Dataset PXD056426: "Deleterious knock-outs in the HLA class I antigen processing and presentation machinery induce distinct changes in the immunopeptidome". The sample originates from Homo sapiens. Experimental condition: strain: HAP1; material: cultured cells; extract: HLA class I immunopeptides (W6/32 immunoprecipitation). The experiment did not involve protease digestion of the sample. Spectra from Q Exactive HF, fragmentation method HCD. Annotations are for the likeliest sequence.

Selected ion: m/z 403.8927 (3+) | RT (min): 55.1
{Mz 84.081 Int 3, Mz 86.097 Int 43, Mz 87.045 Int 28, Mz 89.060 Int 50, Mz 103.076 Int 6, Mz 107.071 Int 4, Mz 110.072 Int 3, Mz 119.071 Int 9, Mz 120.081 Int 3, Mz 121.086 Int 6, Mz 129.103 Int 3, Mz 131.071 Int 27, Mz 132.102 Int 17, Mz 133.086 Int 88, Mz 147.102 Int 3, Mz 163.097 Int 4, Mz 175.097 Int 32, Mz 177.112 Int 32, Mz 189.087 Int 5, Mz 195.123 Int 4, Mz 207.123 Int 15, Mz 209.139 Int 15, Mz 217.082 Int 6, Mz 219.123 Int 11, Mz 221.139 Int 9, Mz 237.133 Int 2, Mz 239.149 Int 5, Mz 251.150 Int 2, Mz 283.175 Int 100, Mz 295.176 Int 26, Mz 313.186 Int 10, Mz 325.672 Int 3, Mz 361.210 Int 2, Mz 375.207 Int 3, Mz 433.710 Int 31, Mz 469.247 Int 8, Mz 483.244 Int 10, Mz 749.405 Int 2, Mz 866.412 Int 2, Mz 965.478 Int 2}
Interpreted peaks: y1 132.10; b2 217.08; b7 866.41; b7^2+ 433.71; b8 965.48; b8^2+ 483.24; a2 189.09; L/I immonium 86.10; H immonium 110.07
Top hit: SELHQRDVLL
Chance of being right: 90%
Modified residues: none | Formula: C52H88N16O17 | Calculated mass: 1208.6513 Da | Matched intensity: 19% | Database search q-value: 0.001 | Protein: Tubulin-specific chaperone C (TBCC, Q15814) | Protein positions: 199-208 | Organism: Homo sapiens | Precursor neutral mass: 1208.656 Da | Residues the ladder does not order: S1-E2, L3-D7